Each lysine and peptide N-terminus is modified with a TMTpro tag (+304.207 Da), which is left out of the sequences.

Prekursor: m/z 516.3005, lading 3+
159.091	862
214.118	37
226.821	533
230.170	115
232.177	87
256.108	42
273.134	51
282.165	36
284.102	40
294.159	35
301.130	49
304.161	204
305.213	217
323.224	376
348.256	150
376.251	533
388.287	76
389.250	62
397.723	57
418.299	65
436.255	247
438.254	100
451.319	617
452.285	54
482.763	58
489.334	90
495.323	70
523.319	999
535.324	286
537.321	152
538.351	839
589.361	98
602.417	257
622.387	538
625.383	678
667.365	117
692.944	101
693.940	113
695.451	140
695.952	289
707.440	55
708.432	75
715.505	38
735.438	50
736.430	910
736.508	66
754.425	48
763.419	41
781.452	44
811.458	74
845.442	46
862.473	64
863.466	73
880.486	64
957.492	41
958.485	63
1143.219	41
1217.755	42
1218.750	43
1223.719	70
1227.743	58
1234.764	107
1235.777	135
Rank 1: AFVNWSSK 99%
Molecular formula: C60[13C]14H113N13[15N]4O18 | Monoisotopic mass: 1545.8801 Da | Precursor mass error: -0.3 ppm | Bond coverage: 7 of 7 | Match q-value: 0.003 | Protein: Uncharacterized protein (Bd2696, Q6MJS3) | Taxon: Bdellovibrio bacteriovorus | Observed mass: 1545.880 Da
Ion assignments:
159.091	862 [immonium W]
214.118	37 [int. VN]
226.821	533 [n/a]
230.170	115 [n/a]
232.177	87 [n/a]
256.108	42 [n/a]
273.134	51 [int. NW-CO]
282.165	36 [n/a]
284.102	40 [n/a]
294.159	35 [n/a]
301.130	49 [int. NW]
304.161	204 [n/a]
305.213	217 [whole tag]
323.224	376 [n/a]
348.256	150 [a1]
376.251	533 [b1]
388.287	76 [n/a]
389.250	62 [n/a]
397.723	57 [y4-NH3^2+]
418.299	65 [n/a]
436.255	247 [n/a]
438.254	100 [n/a]
451.319	617 [y1]
452.285	54 [n/a]
482.763	58 [n/a]
489.334	90 [n/a]
495.323	70 [a2]
523.319	999 [b2]
535.324	286 [n/a]
537.321	152 [n/a]
538.351	839 [y2]
589.361	98 [n/a]
602.417	257 [n/a]
622.387	538 [b3]
625.383	678 [y3]
667.365	117 [n/a]
692.944	101 [n/a]
693.940	113 [n/a]
695.451	140 [n/a]
695.952	289 [n/a]
707.440	55 [n/a]
708.432	75 [a4]
715.505	38 [n/a]
735.438	50 [n/a]
736.430	910 [b4]
736.508	66 [n/a]
754.425	48 [n/a]
763.419	41 [n/a]
781.452	44 [n/a]
811.458	74 [y4]
845.442	46 [n/a]
862.473	64 [n/a]
863.466	73 [n/a]
880.486	64 [n/a]
957.492	41 [n/a]
958.485	63 [n/a]
1143.219	41 [n/a]
1217.755	42 [n/a]
1218.750	43 [n/a]
1223.719	70 [n/a]
1227.743	58 [n/a]
1234.764	107 [n/a]
1235.777	135 [n/a]

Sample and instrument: The analysed material came from Bdellovibrio bacteriovorus HD100. Recorded for this sample: strain: HD100 and K-12 MG1655; material: cell pellet; genotype: wild type; medium: Ca/HEPES buffer. Enzyme: trypsin. Recorded on Orbitrap Fusion Lumos.